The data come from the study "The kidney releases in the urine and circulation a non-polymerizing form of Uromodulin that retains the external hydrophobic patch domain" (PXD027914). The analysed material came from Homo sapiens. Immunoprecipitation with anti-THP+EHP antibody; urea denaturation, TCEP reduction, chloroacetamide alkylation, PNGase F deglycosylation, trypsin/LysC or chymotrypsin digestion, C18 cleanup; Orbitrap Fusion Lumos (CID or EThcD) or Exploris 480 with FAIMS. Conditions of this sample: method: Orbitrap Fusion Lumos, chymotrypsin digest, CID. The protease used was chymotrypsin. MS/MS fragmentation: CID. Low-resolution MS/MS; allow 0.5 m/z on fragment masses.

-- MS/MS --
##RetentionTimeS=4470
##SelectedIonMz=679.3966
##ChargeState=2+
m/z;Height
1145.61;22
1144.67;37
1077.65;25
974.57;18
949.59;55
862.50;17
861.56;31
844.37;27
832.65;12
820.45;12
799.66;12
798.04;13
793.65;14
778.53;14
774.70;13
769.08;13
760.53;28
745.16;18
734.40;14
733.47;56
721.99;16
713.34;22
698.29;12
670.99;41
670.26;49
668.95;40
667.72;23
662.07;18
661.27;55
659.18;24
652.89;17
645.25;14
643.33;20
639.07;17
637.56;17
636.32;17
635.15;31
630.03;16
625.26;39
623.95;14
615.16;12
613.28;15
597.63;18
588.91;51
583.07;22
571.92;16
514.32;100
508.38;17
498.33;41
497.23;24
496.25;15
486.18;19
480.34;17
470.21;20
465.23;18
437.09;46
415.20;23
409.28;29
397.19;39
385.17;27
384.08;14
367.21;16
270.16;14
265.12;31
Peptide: NVGLIQPGAVKVY
Est. probability: 99%
Other contenders: none
Modifications: none
Theoretical neutral mass: 1356.7765 Da
Matched intensity: 32%
Cleavages seen: 8 of 12
Protein match: Complement C3 (C3, Q2UVX4)
Peak annotations: [(409.28, "y3"), (508.38, "y4"), (733.47, "y7"), (861.56, "y8"), (974.57, "y9"), (1144.67, "y11"), (497.23, "b5"), (625.26, "b6"), (949.59, "b10"), (1077.65, "b11"), (588.91, "b12²⁺"), (367.21, "b4-NH3"), (480.34, "b5-NH3"), (670.26, "prec-H2O²⁺"), (734.40, "y7 M+1"), (862.50, "y8 M+1"), (1145.61, "y11 M+1")]